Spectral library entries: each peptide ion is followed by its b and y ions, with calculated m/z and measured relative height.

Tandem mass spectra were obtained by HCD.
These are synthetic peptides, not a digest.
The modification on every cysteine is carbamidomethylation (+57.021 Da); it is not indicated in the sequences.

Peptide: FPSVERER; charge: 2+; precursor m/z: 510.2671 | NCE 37
175.119 25% "y1"
245.128 6% "b2"
304.162 5% "y2"
332.160 3% "b3"
344.690 2% "y5²⁺"
358.690 1% "b6²⁺"
388.206 9% "y6²⁺"
431.229 1% "b4"
436.733 100% "y7²⁺"
460.263 5% "y3"
560.271 1% "b5"
589.305 3% "y4"
688.374 5% "y5"
716.373 11% "b6"
775.406 15% "y6"
845.415 4% "b7"
872.458 7% "y7"

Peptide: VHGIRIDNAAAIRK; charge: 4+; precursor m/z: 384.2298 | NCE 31
147.113 13% "y1"
208.653 3% "y3²⁺"
237.135 28% "b2"
244.171 12% "y4²⁺"
279.690 5% "y5²⁺"
282.174 5% "b5²⁺"
294.156 2% "b3"
303.214 11% "y2"
315.208 3% "y6²⁺"
338.716 3% "b6²⁺"
396.230 28% "b7²⁺"
407.240 1% "b4"
416.298 35% "y3"
433.261 5% "y12³⁺"
453.251 68% "b8²⁺"
478.948 31% "y13³⁺"
486.285 1% "y9²⁺"
487.335 100% "y4"
488.770 30% "b9²⁺"
524.288 3% "b10²⁺"
558.372 32% "y5"
563.341 8% "b5"
564.336 4% "y10²⁺"
629.409 3% "y6"
649.389 11% "y12²⁺"
676.425 2% "b6"
743.452 3% "y7"
791.452 5% "b7"
905.495 5% "b8"
976.532 1% "b9"

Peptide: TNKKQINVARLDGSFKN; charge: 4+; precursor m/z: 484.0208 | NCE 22
133.061 50% "y1"
480.276 100% "b13³⁺"
573.328 25% "y15³⁺"
601.008 25% "b16³⁺"

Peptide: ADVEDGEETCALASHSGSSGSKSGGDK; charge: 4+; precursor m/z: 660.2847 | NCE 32
147.113 10% "y1"
187.071 78% "b2"
262.140 3% "y2"
286.140 46% "b3"
319.161 2% "y3"
368.185 2% "y8²⁺"
376.183 7% "y4"
397.518 2% "y13³⁺"
411.701 4% "y9²⁺"
415.182 16% "b4"
426.529 2% "y14³⁺"
450.208 5% "y15³⁺"
455.217 2% "y10²⁺"
463.215 16% "y5"
483.728 3% "y11²⁺"
487.902 4% "y16³⁺"
511.582 4% "y17³⁺"
527.244 11% "y12²⁺"
530.209 10% "b5"
564.925 12% "y18³⁺"
591.310 4% "y6"
595.773 25% "y13²⁺"
598.608 20% "y19³⁺"
639.289 49% "y14²⁺"
641.622 13% "y20³⁺"
674.808 92% "y15²⁺"
678.342 4% "y7"
684.636 4% "y21³⁺"
703.643 19% "y22³⁺"
716.273 4% "b7"
731.350 68% "y16²⁺"
735.363 8% "y8"
741.985 25% "y23³⁺"
766.869 84% "y17²⁺"
773.992 3% "b24³⁺"
785.000 10% "y24³⁺"
818.022 3% "y25³⁺"
822.395 9% "y9"
845.316 2% "b8"
846.884 91% "y18²⁺"
897.408 100% "y19²⁺"
909.427 4% "y10"
961.929 59% "y20²⁺"
966.449 17% "y11"
1026.450 7% "y21²⁺"
1053.481 24% "y12"
1054.961 18% "y22²⁺"
1112.475 14% "y23²⁺"
1176.996 3% "y24²⁺"
1190.540 7% "y13"
1277.572 8% "y14"
1348.609 6% "y15"
1461.693 2% "y16"

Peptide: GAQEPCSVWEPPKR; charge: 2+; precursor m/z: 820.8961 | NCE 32
129.066 11% "b2"
175.119 11% "y1"
257.124 32% "b3"
303.214 1% "y2"
386.167 14% "b4"
400.267 4% "y3"
483.220 2% "b5"
497.319 99% "y4"
579.790 5% "y9²⁺"
626.362 15% "y5"
628.316 46% "y10²⁺"
692.838 3% "y11²⁺"
730.282 1% "b7"
756.867 2% "y12²⁺"
812.441 39% "y6"
829.351 4% "b8"
911.510 11% "y7"
998.542 20% "y8"
1015.430 2% "b9"
1144.473 4% "b10"
1158.572 11% "y9"
1255.625 100% "y10"
1384.668 12% "y11"

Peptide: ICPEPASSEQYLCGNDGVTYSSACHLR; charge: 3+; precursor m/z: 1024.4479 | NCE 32
175.119 38% "y1"
274.122 100% "b2"
288.203 17% "y2"
415.701 6% "y7²⁺"
425.262 18% "y3"
497.232 5% "y8²⁺"
500.217 15% "b4"
547.756 16% "y9²⁺"
585.293 18% "y4"
625.801 5% "y11²⁺"
656.330 19% "y5"
683.314 6% "y12²⁺"
740.336 7% "y13²⁺"
743.362 37% "y6"
830.394 69% "y7"
848.862 15% "y15²⁺"
971.414 8% "b9"
993.457 58% "y8"
1094.505 96% "y9"
1159.002 9% "y20²⁺"
1193.573 17% "y10"
1202.518 8% "y21²⁺"
1250.595 54% "y11"
1286.563 73% "y23²⁺"
1365.622 21% "y12"
1399.611 40% "y25²⁺"
1479.665 13% "y13"
1536.686 34% "y14"
1696.717 29% "y15"
1809.801 14% "y16"
1972.864 8% "y17"